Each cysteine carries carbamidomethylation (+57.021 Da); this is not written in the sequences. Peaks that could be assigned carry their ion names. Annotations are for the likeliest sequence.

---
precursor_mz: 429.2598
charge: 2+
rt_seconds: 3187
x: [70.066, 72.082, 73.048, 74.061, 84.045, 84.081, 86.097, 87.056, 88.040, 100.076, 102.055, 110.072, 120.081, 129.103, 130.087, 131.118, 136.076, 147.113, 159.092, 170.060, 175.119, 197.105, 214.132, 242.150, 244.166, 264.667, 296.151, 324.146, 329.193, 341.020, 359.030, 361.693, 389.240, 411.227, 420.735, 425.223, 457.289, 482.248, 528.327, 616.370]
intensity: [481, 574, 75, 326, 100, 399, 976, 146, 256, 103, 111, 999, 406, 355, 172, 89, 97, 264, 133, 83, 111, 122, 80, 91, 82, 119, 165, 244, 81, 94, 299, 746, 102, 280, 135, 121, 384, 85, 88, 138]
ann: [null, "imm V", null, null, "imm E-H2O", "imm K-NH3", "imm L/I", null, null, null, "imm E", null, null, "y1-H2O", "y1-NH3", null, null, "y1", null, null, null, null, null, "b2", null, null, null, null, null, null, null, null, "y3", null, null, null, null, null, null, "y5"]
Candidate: LQVQLEK
Probability correct: 80%
Runners-up: none found

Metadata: Sampled organism(s): Homo sapiens. Sample conditions: material: anti-Flag immunoprecipitate from whole-cell lysate; extract: Flag affinity pull-down, SDS-PAGE gel bands. The proteins had been digested by trypsin. MS instrument: Q Exactive HF | fragmentation: HCD.